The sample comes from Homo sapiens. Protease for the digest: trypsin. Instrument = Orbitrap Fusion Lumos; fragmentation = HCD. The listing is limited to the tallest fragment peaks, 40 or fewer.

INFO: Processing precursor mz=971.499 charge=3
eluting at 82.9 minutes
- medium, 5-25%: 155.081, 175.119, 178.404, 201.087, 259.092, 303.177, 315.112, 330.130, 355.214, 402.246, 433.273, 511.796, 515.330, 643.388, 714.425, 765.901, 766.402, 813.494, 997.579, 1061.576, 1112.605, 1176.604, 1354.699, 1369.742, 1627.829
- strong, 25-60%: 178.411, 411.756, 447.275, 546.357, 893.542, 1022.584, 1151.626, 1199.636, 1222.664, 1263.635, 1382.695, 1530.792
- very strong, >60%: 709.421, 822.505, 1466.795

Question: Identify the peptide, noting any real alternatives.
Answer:
1. [TMTpro]-GAIYLAEEAC[Carbamidomethyl]PGISDTM[Oxidation]VAQLVQR | 99%

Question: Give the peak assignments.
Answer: y1 (175.12), y2 (303.18), y3 (402.25), y4 (515.33), y5 (643.39), y6 (714.43), y7 (813.49), y9 (1061.58), y10 (1176.60), y11 (1263.64), y14 (1530.79), y14++ (765.90), b2 (433.27), b3 (546.36), b4 (709.42), b5 (822.51), b6 (893.54), b7 (1022.58), b8 (1151.63), b9 (1222.66), b10 (1382.70), y9-CH4SO (997.58), y10-CH4SO (1112.61), y11-CH4SO (1199.64), y13-CH4SO (1369.74), y14-CH4SO (1466.80), a10 (1354.70), PG internal (155.08), AE internal (201.09), EE internal (259.09), C[Carbamidomethyl]PG internal (315.11), AEE internal (330.13), y14++ 13C (766.40)

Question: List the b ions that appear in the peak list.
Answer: b2, b3, b4, b5, b6, b7, b8, b9 and b10.

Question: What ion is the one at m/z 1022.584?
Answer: At m/z 1022.584 the ion is b7, which denotes the first 7 residues (GAIYLAE), charge 1+.

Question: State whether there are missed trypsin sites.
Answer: No missed cleavages.